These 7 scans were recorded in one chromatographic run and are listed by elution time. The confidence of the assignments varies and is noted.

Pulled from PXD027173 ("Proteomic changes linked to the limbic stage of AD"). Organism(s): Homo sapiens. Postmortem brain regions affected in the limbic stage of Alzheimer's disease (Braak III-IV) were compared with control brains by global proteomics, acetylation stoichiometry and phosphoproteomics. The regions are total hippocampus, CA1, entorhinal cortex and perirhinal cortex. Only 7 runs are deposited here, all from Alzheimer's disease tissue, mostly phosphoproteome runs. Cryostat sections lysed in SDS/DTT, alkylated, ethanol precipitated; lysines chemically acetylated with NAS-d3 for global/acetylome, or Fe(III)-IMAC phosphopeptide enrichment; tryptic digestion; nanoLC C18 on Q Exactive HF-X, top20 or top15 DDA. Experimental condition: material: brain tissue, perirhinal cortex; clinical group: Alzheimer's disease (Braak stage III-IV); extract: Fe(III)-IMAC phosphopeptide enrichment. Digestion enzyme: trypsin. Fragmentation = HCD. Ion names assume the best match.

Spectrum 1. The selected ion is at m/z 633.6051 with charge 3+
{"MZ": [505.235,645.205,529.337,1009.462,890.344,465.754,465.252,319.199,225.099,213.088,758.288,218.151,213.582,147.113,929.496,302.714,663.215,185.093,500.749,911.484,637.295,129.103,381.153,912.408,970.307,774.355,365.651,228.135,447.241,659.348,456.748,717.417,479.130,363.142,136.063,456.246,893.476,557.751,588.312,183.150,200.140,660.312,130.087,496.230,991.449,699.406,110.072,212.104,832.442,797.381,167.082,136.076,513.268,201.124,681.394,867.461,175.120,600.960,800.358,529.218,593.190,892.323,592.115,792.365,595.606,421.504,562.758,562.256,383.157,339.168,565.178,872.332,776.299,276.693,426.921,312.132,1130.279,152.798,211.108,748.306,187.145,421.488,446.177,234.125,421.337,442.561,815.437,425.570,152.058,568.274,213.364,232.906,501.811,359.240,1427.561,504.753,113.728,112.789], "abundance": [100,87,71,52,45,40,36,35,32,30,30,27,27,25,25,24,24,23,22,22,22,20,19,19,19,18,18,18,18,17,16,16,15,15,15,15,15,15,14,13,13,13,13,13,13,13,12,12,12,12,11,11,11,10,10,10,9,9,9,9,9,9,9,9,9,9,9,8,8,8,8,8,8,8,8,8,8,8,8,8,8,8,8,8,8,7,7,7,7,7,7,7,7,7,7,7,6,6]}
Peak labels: immonium H (110.072) | y(1)-H2O (129.103) | y(1)-NH3 (130.087) | y(1) (147.113) | internal-PS-H2O (167.082) | internal-PS (185.093) | y(2)-H2O (200.140) | y(2)-NH3 (201.124) | internal-NP (212.104) | internal-PD (213.088) | y(2) (218.151) | b(2) (225.099) | internal-LN (228.135) | b(3) (312.132) | y(3) (319.199) | b(4)-H3PO4 (381.153) | y(9)-H3PO4++ (456.246) | y(9)-H3PO4++ M+1 (456.748) | b(4) (479.130) | y(9)-H2O++ (496.230) | y(9)++ (505.235) | y(10)-H3PO4++ (513.268) | y(5) (529.337) | y(10)++ (562.256) | y(10)++ M+1 (562.758) | b(6)-H2O (645.205) | b(6) (663.215) | y(7)-H3PO4 (699.406) | a(7) (748.306) | b(7)-H2O (758.288) | b(7) (776.299) | b(8)-H3PO4 (792.365) | y(7) (797.381) | b(8)-H2O (872.332) | b(8) (890.344) | y(9)-H3PO4 (911.484) | y(8) (912.408) | y(9)-H2O (991.449) | y(9) (1009.462)
ID: SHSS(+79.97)PSLNPDTS(+79.97)PITAK, probability 85%; else SHSS(+79.97)PSLNPDT(+79.97)SPITAK, probability 15%
Positional isomers that this scan does not fully resolve.
Species: Homo sapiens

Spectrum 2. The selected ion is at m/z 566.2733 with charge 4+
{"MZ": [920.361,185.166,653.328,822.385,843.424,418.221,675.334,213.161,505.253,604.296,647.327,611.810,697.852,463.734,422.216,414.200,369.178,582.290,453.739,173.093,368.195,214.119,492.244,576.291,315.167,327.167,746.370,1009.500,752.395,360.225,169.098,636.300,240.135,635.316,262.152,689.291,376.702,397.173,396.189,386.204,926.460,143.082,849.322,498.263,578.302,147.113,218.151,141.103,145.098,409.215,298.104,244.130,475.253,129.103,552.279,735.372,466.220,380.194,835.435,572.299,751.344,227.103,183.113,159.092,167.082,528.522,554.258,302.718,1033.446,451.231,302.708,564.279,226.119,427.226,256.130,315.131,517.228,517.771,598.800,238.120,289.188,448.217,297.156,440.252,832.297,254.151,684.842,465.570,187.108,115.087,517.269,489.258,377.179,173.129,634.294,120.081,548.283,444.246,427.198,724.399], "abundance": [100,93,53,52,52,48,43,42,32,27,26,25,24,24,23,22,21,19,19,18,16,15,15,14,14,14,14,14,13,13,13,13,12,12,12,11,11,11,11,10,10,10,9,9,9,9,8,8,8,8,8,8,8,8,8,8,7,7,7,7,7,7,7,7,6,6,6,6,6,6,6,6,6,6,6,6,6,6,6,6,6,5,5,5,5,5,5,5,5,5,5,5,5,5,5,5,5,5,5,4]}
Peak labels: y(1)-H2O (129.103) | y(3)++ (145.098) | y(1) (147.113) | internal-AAA (214.119) | y(2) (218.151) | internal-TAA-H2O (226.119) | internal-PAA (240.135) | internal-TAA (244.130) | y(3) (289.188) | b(3)-NH3 (298.104) | b(3) (315.131) | internal-TAAA (315.167) | y(4) (360.225) | internal-PAAE (369.178) | a(4) (386.204) | b(4)-H2O (396.189) | b(4)-NH3 (397.173) | b(4) (414.200) | y(9)++ (422.216) | internal-PAAVT (440.252) | y(10)-H3PO4++ (463.734) | y(5) (475.253) | b(6)-H2O (564.279) | b(6) (582.290) | y(6) (604.296) | b(7)-H2O (635.316) | b(7)-NH3 (636.300) | b(7) (653.328) | y(7) (675.334) | a(8) (724.399) | b(8)-NH3 (735.372) | y(8) (746.370) | b(8) (752.395) | b(9)-H2O (835.435) | y(9) (843.424) | y(10)-H3PO4 (926.460)
ID: QADVPAAVTAAAATT(+79.97)PAAEDAAAK, probability 90%; else QADVPAAVT(+79.97)AAAATTPAAEDAAAK, probability 5%
Positional isomers that this scan does not fully resolve.
Species: Homo sapiens

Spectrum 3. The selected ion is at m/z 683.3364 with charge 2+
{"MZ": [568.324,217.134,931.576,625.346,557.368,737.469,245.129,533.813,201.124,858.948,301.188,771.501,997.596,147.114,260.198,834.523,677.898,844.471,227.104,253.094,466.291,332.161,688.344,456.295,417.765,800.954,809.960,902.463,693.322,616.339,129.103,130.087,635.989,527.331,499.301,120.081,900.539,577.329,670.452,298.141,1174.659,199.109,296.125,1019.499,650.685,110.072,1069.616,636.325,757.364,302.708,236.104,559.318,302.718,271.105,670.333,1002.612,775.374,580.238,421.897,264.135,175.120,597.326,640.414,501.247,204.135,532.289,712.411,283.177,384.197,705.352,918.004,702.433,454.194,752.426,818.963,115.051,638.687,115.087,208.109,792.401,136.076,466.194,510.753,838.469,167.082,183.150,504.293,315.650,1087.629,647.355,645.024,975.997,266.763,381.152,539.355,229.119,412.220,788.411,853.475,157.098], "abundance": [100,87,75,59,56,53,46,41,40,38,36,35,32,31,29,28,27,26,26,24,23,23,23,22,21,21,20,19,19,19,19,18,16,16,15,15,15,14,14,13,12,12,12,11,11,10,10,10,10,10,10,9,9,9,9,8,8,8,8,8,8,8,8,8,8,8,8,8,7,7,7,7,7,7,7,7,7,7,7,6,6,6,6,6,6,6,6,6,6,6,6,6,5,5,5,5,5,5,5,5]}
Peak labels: b(2) (115.051) | y(1)-H2O (129.103) | y(1)-NH3 (130.087) | y(1) (147.114) | y(2) (260.198) | b(4)-H3PO4 (271.105) | y(9)++ (499.301) | y(10)-H3PO4++ (533.813) | y(5)-H2O (539.355) | y(5) (557.368) | y(11)-H3PO4++ (577.329) | y(6) (670.452) | y(7) (771.501) | y(8) (900.539) | y(9) (997.596)
ID: GGSS(+79.97)PETLPSLLK, probability 95%
Species: Homo sapiens

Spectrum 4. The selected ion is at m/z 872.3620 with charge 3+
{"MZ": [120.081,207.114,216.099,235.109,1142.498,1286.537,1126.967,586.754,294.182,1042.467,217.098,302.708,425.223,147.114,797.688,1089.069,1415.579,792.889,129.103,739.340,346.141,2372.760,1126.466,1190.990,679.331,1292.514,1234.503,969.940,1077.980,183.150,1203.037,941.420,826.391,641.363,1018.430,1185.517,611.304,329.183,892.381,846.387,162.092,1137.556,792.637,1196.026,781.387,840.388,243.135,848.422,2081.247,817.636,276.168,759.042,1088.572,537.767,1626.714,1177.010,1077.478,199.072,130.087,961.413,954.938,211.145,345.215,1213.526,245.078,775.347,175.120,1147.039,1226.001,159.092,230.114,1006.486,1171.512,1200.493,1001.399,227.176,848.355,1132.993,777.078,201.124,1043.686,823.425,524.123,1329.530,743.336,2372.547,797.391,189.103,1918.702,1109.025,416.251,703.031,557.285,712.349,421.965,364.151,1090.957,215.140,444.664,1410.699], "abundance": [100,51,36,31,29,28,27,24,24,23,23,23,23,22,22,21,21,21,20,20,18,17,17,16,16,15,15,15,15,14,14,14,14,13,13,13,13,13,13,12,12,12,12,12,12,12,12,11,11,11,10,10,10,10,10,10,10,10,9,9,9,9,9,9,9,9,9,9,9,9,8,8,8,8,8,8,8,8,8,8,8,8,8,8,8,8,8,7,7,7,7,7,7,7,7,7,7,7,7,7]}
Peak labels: immonium F (120.081) | y(1)-H2O (129.103) | y(1)-NH3 (130.087) | y(1) (147.114) | immonium W (159.092) | internal-PL-CO (183.150) | a(2) (207.114) | internal-PL (211.145) | internal-LE-CO (215.140) | internal-NT (216.099) | b(2)-H2O (217.098) | b(2) (235.109) | internal-LE (243.135) | internal-ED (245.078) | y(2) (294.182) | b(3)-H2O (346.141) | b(3) (364.151) | y(3) (425.223) | y(4) (611.304) | y(5) (712.349) | y(6) (826.391) | b(8)-H3PO4 (892.381) | y(7) (941.420) | y(16)++ (1018.430) | y(8) (1042.467) | y(18)-H3PO4++ (1077.478) | y(18)-H3PO4++ M+1 (1077.980) | y(18)++ (1126.466) | y(18)++ M+1 (1126.967) | y(9) (1171.512) | y(20)-H3PO4++ (1185.517) | y(19)++ (1190.990) | b(10) (1200.493) | y(20)++ (1234.503) | y(10) (1286.537) | b(11) (1329.530) | y(11) (1415.579)
ID: FSESESRS(+79.97)PLEDETDNTWMFK, probability 85%; else FSESES(+79.97)RSPLEDETDNTWMFK, probability 10%
Positional isomers that this scan does not fully resolve.
Species: Homo sapiens

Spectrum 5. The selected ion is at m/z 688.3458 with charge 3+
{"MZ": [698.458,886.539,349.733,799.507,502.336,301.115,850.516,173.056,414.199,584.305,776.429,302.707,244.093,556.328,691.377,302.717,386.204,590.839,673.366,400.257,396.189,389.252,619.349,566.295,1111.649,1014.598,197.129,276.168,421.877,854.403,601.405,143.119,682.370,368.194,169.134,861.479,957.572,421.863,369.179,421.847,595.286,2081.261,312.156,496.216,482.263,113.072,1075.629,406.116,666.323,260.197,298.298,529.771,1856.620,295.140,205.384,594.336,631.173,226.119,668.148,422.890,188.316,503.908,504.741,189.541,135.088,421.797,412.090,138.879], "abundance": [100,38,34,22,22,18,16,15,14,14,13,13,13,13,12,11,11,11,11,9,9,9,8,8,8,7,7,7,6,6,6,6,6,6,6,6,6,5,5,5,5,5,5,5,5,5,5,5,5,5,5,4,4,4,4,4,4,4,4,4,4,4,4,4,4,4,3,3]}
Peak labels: internal-PV-CO (169.134) | b(2) (173.056) | internal-PV (197.129) | internal-PGA (226.119) | b(3) (244.093) | y(2) (276.168) | b(4) (301.115) | y(6)++ (349.733) | a(5) (386.204) | y(3) (389.252) | b(5)-H2O (396.189) | y(7)++ (400.257) | b(5) (414.199) | y(4) (502.336) | y(11)++ (556.328) | b(7)-H2O (566.295) | b(7) (584.305) | y(12)-H3PO4++ (590.839) | y(5) (601.405) | y(13)-H3PO4++ (619.349) | y(15)-H3PO4++ (691.377) | y(6) (698.458) | y(17)-H3PO4++ (776.429) | y(7) (799.507) | b(11)-H3PO4 (854.403) | y(19)-H3PO4++ (861.479) | y(8) (886.539) | y(9) (957.572) | y(10) (1014.598) | y(11) (1111.649)
ID: DGAGLGLSGGS(+79.97)PGASTPVLLTR, probability 98%
Species: Homo sapiens

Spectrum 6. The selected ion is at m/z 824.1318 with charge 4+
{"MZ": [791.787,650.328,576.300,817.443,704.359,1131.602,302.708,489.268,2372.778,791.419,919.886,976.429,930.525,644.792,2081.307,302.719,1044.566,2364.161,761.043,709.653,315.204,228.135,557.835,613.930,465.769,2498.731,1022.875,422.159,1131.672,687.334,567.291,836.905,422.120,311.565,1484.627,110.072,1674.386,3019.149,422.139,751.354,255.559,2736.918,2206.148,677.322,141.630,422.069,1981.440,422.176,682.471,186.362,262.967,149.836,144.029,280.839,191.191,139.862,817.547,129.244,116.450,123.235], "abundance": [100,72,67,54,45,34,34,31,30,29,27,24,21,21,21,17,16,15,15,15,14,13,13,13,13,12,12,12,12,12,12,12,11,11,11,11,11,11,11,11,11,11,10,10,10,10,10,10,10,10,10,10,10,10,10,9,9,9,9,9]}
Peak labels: immonium H (110.072) | y(9)++ (465.769) | y(5) (489.268) | b(6) (567.291) | y(6) (576.300) | b(7)-H3PO4 (650.328) | y(7)-NH3 (687.334) | y(7) (704.359) | y(8) (817.443) | b(19)-H3PO4++ (919.886) | y(9) (930.525) | b(20)-H3PO4++ (976.429) | y(10) (1044.566) | y(11) (1131.602)
ID: HSVTAAT(+79.97)PPPS(+79.97)PTSGESGDLLSNLLQSPSSAK, probability 55%; else HSVTAAT(+79.97)PPPSPTS(+79.97)GESGDLLSNLLQSPSSAK, probability 10%; else HSVTAAT(+79.97)PPPSPTSGES(+79.97)GDLLSNLLQSPSSAK, probability 10%
Positional isomers that this scan does not fully resolve.

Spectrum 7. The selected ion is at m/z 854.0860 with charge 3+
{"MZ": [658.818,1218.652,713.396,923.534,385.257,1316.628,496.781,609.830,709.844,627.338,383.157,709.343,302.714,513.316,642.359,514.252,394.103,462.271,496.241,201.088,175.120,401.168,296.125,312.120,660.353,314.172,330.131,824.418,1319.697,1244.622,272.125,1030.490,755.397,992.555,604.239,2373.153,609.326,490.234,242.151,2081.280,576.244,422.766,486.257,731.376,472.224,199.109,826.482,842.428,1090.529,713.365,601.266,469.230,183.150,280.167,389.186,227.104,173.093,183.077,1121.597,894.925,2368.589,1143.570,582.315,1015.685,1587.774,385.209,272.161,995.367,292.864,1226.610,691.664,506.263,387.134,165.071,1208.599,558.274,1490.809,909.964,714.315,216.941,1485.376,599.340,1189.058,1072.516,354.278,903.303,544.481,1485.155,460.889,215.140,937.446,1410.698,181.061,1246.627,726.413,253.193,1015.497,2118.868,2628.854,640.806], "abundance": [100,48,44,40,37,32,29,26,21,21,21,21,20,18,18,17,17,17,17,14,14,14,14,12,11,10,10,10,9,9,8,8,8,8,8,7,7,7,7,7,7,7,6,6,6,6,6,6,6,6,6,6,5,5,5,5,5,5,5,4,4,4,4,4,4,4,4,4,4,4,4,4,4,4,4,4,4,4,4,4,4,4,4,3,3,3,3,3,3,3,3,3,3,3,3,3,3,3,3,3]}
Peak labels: a(2) (173.093) | y(1) (175.120) | b(2)-H2O (183.077) | internal-TP (199.109) | b(2) (201.088) | internal-LT (215.140) | internal-PE (227.104) | internal-LQ (242.151) | internal-AEA (272.125) | internal-GLT (272.161) | b(3)-H2O (312.120) | internal-EAL (314.172) | b(3) (330.131) | b(4)-H2O (383.157) | internal-AEAL (385.209) | y(3) (385.257) | internal-SMGL (389.186) | internal-PES(+79.97) (394.103) | b(4) (401.168) | y(8)++ (462.271) | a(5) (486.257) | b(5)-H2O (496.241) | y(9)-H3PO4++ (496.781) | y(4) (513.316) | b(5) (514.252) | a(6) (599.340) | internal-PES(+79.97)PI (604.239) | b(6)-H2O (609.326) | y(11)-H3PO4++ (609.830) | b(6) (627.338) | y(5) (642.359) | y(11)++ (658.818) | y(12)-H3PO4++ (660.353) | y(12)++ (709.343) | y(12)++ M+1 (709.844) | y(6) (713.396) | b(7) (755.397) | b(8)-H2O (824.418) | y(7) (826.482) | b(8) (842.428) | y(16)-NH3++ (894.925) | y(8) (923.534) | y(9)-H3PO4 (992.555) | y(18)-NH3++ (1015.497) | b(10) (1030.490) | y(9)-H2O (1072.516) | y(9) (1090.529) | y(10)-H3PO4 (1121.597) | b(11) (1143.570) | y(11)-H3PO4 (1218.652) | b(12)-H2O (1226.610) | b(12) (1244.622) | y(11) (1316.628) | y(12)-H3PO4 (1319.697) | y(14) (1587.774)
ID: EAEALLQSMGLTPES(+79.97)PIAEQPLR, probability 99%
Species: Homo sapiens